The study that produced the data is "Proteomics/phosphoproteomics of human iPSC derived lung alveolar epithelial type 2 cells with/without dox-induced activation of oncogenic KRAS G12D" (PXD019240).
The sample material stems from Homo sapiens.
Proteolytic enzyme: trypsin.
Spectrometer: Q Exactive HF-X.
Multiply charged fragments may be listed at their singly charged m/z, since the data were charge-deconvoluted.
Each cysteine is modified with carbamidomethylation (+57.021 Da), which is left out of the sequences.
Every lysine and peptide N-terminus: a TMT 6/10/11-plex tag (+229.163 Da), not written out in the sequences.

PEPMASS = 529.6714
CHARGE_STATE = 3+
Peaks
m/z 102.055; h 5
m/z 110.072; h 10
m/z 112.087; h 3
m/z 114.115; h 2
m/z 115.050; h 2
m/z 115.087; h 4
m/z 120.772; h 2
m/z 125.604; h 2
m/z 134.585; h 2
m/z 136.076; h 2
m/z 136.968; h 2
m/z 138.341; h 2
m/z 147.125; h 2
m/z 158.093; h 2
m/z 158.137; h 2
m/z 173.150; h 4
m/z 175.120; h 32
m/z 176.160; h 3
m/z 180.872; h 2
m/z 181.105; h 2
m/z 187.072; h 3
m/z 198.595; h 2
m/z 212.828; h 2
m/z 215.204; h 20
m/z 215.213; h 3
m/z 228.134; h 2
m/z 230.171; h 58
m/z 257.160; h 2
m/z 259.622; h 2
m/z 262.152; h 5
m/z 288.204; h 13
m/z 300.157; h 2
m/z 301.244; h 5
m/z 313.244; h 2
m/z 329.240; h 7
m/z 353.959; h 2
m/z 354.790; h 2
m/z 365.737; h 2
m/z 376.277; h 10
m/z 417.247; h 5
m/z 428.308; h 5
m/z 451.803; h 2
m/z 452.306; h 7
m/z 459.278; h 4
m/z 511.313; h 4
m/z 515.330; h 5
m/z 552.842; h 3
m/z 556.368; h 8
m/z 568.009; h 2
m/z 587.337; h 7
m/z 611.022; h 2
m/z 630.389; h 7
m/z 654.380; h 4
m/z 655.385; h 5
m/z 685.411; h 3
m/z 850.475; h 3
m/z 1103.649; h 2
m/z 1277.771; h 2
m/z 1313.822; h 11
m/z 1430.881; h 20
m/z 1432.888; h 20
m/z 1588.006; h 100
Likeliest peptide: VVQETGIKVR
Estimated confidence: confident
Close rivals: none in contention
Elemental formula: C65[13C]8H129N17[15N]2O19
Monoisotopic mass: 1585.9921 Da
Precursor mass error: +0.2 ppm
Matched intensity: 31%
Backbone bonds with an ion: 6 of 9
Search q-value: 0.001
Organism: Homo sapiens
Neutral mass: 1585.992 Da
Explained peaks: 230.171 [tag ion] | 175.120 [y1] | 1313.822 [b8] | 556.368 [b3] | 329.240 [b1] | 301.244 [a1] | 428.308 [b2] | 102.055 [imm(E)] | 685.411 [b4] | 112.087 [imm(R-NH3)] | 257.160 [y2-NH3] | 451.803 [y6++] | 158.093 [y1-NH3]